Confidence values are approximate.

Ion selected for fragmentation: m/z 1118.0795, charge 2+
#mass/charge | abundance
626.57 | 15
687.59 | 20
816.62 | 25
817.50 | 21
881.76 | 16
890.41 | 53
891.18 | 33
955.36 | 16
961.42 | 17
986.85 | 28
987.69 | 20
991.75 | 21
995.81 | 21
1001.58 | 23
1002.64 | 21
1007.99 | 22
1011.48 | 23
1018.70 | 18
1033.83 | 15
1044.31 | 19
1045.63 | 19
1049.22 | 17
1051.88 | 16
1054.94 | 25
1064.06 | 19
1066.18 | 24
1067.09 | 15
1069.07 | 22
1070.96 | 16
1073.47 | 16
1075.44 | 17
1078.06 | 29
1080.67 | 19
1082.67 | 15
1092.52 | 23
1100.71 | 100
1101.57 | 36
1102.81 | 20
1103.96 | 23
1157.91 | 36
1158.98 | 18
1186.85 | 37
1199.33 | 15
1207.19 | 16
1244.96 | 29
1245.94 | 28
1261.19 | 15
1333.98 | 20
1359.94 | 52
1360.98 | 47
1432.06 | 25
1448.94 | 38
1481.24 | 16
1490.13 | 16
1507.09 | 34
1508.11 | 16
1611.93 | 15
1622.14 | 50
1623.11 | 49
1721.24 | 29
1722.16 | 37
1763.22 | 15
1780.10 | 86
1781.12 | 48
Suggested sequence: GASVSIVDFDSGNGLETLNLVK
Match probability: 0.99
Share of listed intensity explained: 41%; Bonds covered: 12 of 21; Measured neutral mass: 2234.144 Da; Stretches of unproven order: G1-V4, S5-I6, G14-L15, T17-L18, N19-K22
Ions assigned: 687.59 y6, 816.62 y7, 986.85 y9, 1100.71 y10, 1157.91 y11, 1244.96 y12, 1359.94 y13, 1507.09 y14, 1622.14 y15, 1721.24 y16, 961.42 y18^2+, 991.75 b10, 1763.22 b18, 987.69 y9 isotope, 1101.57 y10 isotope, 1158.98 y11 isotope, 1245.94 y12 isotope, 1360.98 y13 isotope, 1508.11 y14 isotope, 1623.11 y15 isotope, 1722.16 y16 isotope

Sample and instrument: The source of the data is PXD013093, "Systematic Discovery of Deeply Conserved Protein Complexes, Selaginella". The sample material stems from Selaginella moellendorffii. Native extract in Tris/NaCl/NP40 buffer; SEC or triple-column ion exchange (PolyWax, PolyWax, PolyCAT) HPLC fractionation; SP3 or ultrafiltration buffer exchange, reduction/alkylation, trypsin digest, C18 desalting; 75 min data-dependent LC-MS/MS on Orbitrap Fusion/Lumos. Sample details: run type: fraction series; material: green tissue; extract: native protein extract, size exclusion chromatography; fraction: SEC fraction 05. The protease used was trypsin. Spectra from Orbitrap Fusion Lumos. MS2 resolution: low (0.5 m/z tolerance).